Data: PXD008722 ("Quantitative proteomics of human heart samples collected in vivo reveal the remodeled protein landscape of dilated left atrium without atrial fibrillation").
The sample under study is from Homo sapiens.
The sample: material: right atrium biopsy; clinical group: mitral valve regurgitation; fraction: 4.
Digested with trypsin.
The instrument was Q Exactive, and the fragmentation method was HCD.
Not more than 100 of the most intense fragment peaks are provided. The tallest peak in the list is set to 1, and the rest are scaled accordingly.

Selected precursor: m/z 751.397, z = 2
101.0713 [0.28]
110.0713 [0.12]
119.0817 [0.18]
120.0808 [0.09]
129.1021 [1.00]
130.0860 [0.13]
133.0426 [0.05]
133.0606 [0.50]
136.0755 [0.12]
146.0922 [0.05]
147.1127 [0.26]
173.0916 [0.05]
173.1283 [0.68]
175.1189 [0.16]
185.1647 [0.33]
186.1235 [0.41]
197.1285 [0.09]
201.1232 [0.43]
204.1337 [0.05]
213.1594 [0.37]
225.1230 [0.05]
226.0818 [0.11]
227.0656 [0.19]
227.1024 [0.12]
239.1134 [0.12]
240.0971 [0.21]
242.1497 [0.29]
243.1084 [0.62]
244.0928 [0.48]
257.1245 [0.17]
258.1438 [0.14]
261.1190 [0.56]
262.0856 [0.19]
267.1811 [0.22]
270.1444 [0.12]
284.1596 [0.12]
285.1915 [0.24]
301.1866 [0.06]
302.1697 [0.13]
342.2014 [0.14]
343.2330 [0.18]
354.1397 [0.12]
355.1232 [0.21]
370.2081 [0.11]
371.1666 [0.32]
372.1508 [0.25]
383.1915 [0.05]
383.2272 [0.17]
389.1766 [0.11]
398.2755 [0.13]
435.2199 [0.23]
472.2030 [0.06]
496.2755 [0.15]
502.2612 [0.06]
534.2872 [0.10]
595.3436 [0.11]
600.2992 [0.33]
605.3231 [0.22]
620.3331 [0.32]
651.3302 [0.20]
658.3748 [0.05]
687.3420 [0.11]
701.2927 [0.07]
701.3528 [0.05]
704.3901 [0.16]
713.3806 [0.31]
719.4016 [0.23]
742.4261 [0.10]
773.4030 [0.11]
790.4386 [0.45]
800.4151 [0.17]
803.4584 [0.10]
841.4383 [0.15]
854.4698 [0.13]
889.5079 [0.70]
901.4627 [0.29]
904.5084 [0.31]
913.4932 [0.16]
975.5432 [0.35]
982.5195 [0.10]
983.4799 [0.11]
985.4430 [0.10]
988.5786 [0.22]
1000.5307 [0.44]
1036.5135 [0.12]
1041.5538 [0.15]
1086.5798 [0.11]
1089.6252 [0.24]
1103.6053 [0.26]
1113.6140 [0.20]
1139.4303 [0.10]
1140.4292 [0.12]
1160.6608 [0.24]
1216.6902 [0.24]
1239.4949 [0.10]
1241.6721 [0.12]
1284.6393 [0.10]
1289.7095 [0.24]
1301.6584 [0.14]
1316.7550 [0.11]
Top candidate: TVTVKEDQVLQQN
Confidence: 99%
Chemical formula: C63H108N18O24; Explained intensity: 31%; Species: Homo sapiens; Neutral mass: 1500.779 Da; Termini: one end was not made by the enzyme; Order not fixed by the main ion series: T1-V2, V4-E6
Fragment assignments:
101.0713 → imm(Q)
133.0606 → y1+
173.1283 → a2+
201.1232 → b2+
243.1084 → y2-H2O+
244.0928 → y2-NH3+
261.1190 → y2+
284.1596 → b3-H2O+
302.1697 → b3+
370.2081 → int. LQQ
371.1666 → y3-H2O+
372.1508 → y3-NH3+
383.2272 → b4-H2O+
389.1766 → y3+
472.2030 → int. EDQV
502.2612 → y4+
658.3748 → b6+
773.4030 → b7+
901.4627 → b8+
982.5195 → b9-H2O+
1000.5307 → b9+
1113.6140 → b10+
1241.6721 → b11+
1284.6393 → y11-NH3+
1301.6584 → y11+